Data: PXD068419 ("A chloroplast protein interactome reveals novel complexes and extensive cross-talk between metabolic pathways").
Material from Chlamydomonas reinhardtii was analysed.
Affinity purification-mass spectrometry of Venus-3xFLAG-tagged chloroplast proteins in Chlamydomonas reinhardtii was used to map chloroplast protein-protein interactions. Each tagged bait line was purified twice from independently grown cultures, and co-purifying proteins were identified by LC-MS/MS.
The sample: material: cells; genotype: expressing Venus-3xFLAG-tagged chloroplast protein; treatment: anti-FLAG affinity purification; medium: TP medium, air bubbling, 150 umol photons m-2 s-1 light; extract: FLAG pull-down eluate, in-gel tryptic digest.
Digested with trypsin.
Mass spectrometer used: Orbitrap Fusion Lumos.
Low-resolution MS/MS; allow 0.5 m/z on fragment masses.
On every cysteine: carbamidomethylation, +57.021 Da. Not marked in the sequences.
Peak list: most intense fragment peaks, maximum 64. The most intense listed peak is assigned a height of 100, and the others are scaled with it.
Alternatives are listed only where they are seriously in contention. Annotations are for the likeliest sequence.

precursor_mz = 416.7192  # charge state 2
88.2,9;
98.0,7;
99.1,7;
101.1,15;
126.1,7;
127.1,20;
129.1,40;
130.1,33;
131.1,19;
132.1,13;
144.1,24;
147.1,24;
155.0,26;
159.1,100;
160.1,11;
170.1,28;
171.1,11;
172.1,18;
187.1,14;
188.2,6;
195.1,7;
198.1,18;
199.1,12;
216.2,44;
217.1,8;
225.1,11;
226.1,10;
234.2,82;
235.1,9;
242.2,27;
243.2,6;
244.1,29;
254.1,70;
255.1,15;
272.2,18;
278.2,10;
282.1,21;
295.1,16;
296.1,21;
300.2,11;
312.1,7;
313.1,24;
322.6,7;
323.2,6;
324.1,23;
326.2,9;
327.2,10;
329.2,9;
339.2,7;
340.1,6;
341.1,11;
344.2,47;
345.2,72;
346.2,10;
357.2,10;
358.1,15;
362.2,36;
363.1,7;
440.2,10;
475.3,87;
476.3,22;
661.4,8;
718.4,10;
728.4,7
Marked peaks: 147.1 = y1 +K | 234.2 = y2 +S | 362.2 = y3 +Q | 475.3 = y4 +I | 661.4 = y5 +W | 718.4 = y6 +G | 172.1 = b2 +NG | 358.1 = b3 +W | 129.1 = y1-H2O | 216.2 = y2-H2O | 344.2 = y3-H2O | 345.2 = y3-NH3 | 155.0 = b2-NH3 | 341.1 = b3-NH3 | 144.1 = a2 | 159.1 = immonium W | 363.1 = y3 13C | 476.3 = y4 13C
Best match: NGWIQSK [high, 99%]
Modified residues: none
Molecular formula: C37H57N11O11
Explained intensity: 50%
Bonds covered: 6 of 6
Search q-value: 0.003
Stretches of unproven order: none